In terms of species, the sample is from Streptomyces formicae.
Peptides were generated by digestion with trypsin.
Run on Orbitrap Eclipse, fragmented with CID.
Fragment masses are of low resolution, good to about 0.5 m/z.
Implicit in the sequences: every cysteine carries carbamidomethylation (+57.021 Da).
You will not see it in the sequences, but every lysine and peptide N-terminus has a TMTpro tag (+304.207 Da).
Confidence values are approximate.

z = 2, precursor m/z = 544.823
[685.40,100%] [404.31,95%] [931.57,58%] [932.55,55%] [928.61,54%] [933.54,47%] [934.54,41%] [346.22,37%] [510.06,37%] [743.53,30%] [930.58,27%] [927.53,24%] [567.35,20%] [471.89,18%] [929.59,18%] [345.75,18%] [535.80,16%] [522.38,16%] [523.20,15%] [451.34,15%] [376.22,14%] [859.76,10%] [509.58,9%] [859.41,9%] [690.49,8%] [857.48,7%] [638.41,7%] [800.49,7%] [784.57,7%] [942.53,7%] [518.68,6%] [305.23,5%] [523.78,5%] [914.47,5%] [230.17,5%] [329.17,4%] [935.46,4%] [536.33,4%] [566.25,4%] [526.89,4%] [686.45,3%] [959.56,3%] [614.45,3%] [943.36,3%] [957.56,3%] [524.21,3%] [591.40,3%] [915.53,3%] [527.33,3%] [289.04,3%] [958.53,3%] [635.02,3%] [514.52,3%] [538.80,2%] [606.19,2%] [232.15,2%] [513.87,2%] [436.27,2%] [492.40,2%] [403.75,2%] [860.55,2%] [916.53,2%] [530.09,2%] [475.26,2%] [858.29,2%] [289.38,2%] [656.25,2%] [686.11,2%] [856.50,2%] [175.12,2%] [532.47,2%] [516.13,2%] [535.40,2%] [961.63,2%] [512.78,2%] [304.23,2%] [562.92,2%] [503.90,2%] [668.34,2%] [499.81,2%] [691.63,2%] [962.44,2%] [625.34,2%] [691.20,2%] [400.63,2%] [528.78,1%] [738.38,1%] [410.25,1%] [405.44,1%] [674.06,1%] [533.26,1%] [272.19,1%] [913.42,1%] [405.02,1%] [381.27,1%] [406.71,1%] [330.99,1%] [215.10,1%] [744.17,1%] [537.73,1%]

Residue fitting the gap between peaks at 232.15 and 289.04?
Between the peaks lies a gap of 56.89, matching glycine (G), for which the residue mass is 57.02.

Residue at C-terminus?
Arginine, symbol R.

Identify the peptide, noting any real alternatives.
VPLEGGGR (confidence 0.95)

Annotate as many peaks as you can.
y2+ 232.15; y3+ 289.04; y4-NH3+ 329.17; y4+ 346.22; a1+ 376.22; b1+ 404.31; parent-H2O++ 535.80; b3+ 614.45; y7+ 685.40; b4+ 743.53; b5+ 800.49; b6+ 857.48; b6+ isotope 858.29; b7+ 914.47; b7+ isotope 915.53